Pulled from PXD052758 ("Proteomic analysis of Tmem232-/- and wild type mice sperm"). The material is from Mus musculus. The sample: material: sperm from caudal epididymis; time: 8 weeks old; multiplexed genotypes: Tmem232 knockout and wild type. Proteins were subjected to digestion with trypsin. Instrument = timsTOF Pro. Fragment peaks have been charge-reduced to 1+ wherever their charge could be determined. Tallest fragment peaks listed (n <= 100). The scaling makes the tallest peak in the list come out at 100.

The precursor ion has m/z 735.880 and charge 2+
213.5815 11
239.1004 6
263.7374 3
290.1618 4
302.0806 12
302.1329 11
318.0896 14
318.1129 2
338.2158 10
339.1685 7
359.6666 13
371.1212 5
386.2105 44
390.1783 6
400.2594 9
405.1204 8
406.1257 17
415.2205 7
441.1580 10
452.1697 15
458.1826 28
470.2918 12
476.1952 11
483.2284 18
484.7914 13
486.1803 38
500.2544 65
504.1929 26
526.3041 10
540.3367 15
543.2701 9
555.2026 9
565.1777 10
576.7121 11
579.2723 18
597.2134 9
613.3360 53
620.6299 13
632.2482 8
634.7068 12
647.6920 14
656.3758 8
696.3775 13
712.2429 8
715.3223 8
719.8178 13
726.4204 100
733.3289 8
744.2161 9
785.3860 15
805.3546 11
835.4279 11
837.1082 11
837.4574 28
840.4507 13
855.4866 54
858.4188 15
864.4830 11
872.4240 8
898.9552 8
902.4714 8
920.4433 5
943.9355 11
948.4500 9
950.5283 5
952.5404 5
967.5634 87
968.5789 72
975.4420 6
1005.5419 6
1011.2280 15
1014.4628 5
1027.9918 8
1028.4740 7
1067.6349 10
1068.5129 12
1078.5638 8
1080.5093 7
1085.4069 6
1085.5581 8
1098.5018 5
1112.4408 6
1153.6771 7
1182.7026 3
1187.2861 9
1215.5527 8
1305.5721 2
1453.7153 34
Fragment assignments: 386.21 = y3, 500.25 = y4, 613.34 = y5, 726.42 = y6, 967.56 = y8, 1153.68 = y10, 318.09 = b3, 405.12 = b4, 504.19 = b5, 858.42 = b8, 1085.56 = b10, 483.23 = y4-NH3, 837.46 = y7-NH3, 950.53 = y8-NH3, 486.18 = b5-H2O, 1068.51 = b10-NH3, 476.20 = a5, 302.13 = internal DSV
Sequence: SDDSVIQLLNPNR 99%
Formula: C61H103N19O23; Explained intensity: 41%; Backbone bonds with an ion: 7 of 12; Stretches of unproven order: S1-D3, I6-Q7, P11-R13